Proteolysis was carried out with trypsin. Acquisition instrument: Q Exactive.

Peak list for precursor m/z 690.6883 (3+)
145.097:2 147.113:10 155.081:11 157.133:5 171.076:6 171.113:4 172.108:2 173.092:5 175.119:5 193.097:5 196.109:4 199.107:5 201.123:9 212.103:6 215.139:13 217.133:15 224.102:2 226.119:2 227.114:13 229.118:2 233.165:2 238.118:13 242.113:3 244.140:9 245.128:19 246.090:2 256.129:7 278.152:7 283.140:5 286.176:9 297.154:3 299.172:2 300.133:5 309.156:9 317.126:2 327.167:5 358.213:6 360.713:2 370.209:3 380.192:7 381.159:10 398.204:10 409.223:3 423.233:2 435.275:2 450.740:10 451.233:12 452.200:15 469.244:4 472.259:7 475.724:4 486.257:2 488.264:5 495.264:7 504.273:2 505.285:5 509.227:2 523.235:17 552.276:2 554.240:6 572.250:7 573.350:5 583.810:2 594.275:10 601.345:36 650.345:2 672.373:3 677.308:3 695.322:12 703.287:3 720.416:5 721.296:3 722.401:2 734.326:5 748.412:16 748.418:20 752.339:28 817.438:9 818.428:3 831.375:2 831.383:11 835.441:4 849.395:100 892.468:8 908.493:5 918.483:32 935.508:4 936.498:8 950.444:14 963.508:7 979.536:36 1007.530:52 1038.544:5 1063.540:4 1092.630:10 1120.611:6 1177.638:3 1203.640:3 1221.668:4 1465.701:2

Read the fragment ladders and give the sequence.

With a charge of 3+, the precursor at m/z 690.6883 amounts to 2069.043 Da as a neutral molecule.

Starting from water plus a proton (19.018), the y series reads from the C-terminus:
y1 147.113: +128.095 = K
y2 278.152: +131.039 = M
y3 381.159: +103.007 = C
y4 452.200: +71.041 = A
y5 523.235: +71.035 = A
y6 594.275: +71.040 = A
y7 695.322: +101.047 = T
y8 752.339: +57.017 = G
y9 849.395: +97.056 = P
y10 950.444: +101.049 = T
y11 1063.540: +113.096 = L/I
Last y ion to whole peptide (MH+): 1006.51 = a gap, not read here

For the b series, read from the N-terminus and start from a proton (1.007):
b2 244.140: +243.133 = tentatively D + K, or R + S, order unknown
b4 488.264: +244.124 = tentatively F + P, or L/I + M, order unknown
b5 601.345: +113.081 = L/I
b6 748.412: +147.067 = F
b7 835.441: +87.029 = S
b8 936.498: +101.057 = T
b9 1007.530: +71.032 = A
b10 1120.611: +113.081 = L/I
b11 1221.668: +101.057 = T

Reading, N- to C-terminus: {243.133}{244.124}LFSTALTPGTAAACMK (unresolved stretches are given as masses). L stands for leucine or isoleucine, which have the same mass.

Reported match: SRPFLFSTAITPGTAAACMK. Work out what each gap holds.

243.133 = SR (calculated 243.133)
244.124 = PF (calculated 244.121)
Its calculated mass is 2069.044 Da, and the precursor gives 2069.043.

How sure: confident, 99%
What each peak is: 147.113 y1+, 278.152 y2+, 381.159 y3+, 452.200 y4+, 523.235 y5+, 594.275 y6+, 695.322 y7+, 752.339 y8+, 849.395 y9+, 950.444 y10+, 475.724 y10++, 1063.540 y11+, 244.140 b2+, 488.264 b4+, 601.345 b5+, 748.412 b6+, 835.441 b7+, 936.498 b8+, 1007.530 b9+, 504.273 b9++, 1120.611 b10+, 1221.668 b11+, 677.308 y7-H2O+, 734.326 y8-H2O+, 831.383 y9-H2O+, 227.114 b2-NH3+, 817.438 b7-H2O+, 818.428 b7-NH3+, 409.223 b7-H2O++, 918.483 b8-H2O+, 495.264 b9-H2O++, 1203.640 b11-H2O+, 573.350 a5+, 720.416 a6+, 908.493 a8+, 979.536 a9+, 145.097 int. TA-CO, 155.081 int. PG, 171.113 int. TP-CO, 173.092 int. TA, 199.107 int. TP, 215.139 int. IT, 217.133 int. PF-CO, 238.118 int. TPG-H2O, 245.128 int. PF, 246.090 int. AAC, 256.129 int. TPG, 286.176 int. TAI, 317.126 int. AAAC, 327.167 int. PGTA, 358.213 int. PFL, 398.204 int. PGTAA, 469.244 int. PGTAAA